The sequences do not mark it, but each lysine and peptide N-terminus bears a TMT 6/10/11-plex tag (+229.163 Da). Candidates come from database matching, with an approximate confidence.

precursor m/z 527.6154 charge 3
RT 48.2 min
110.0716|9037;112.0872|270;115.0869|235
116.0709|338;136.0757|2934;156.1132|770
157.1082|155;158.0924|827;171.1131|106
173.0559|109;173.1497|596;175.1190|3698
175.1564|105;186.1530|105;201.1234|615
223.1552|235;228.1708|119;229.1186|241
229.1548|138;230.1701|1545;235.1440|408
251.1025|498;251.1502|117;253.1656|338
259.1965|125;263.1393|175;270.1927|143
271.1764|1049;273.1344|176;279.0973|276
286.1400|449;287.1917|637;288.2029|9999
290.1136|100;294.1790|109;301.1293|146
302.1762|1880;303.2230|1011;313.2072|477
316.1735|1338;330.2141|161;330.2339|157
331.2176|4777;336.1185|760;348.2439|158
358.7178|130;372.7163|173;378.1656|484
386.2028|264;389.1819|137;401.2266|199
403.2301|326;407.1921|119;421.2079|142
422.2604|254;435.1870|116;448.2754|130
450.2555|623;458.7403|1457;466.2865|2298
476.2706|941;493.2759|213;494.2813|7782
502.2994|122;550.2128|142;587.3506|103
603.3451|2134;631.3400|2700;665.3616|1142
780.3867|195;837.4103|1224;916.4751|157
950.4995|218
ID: TYHIGDYVDIR, very strong
Formula: C69[13C]4H110N17[15N]O21 | Calculated mass: 1579.8197 Da | Mass error: +2.9 ppm | Intensity explained: 88% | Cleavages seen: 10 of 10 | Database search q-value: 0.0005 | Stretches of unproven order: none
Fragment ions: 175.1190 -> y1 | 288.2029 -> y2 | 403.2301 -> y3 | 502.2994 -> y4 | 665.3616 -> y5 | 780.3867 -> y6 | 837.4103 -> y7 | 950.4995 -> y8 | 331.2176 -> b1 | 494.2813 -> b2 | 631.3400 -> b3 | 316.1735 -> b3++ | 372.7163 -> b4++ | 401.2266 -> b5++ | 916.4751 -> b6 | 458.7403 -> b6++ | 157.1082 -> y1-H2O | 158.0924 -> y1-NH3 | 270.1927 -> y2-H2O | 271.1764 -> y2-NH3 | 386.2028 -> y3-NH3 | 476.2706 -> b2-H2O | 303.2230 -> a1 | 466.2865 -> a2 | 603.3451 -> a3 | 171.1131 -> IG internal | 173.0559 -> GD internal | 201.1234 -> DI-CO internal | 223.1552 -> HI-CO internal | 229.1186 -> DI internal | 235.1440 -> YV-CO internal | 251.1025 -> DY-CO internal | 251.1502 -> HI internal | 263.1393 -> YV internal | 273.1344 -> YH-CO internal | 279.0973 -> DY internal | 286.1400 -> IGD internal | 301.1293 -> YH internal | 336.1185 -> GDY internal | 378.1656 -> DYV internal | 435.1870 -> GDYV internal | 110.0716 -> imm(H) | 112.0872 -> imm(R-NH3) | 136.0757 -> imm(Y) | 230.1701 -> whole tag

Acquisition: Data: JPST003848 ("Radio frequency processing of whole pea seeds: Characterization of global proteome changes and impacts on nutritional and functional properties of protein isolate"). The specimen is from Lathyrus oleraceus subsp. oleraceus. Digestion: trypsin. Precursors were fragmented using HCD; instrument: Q Exactive.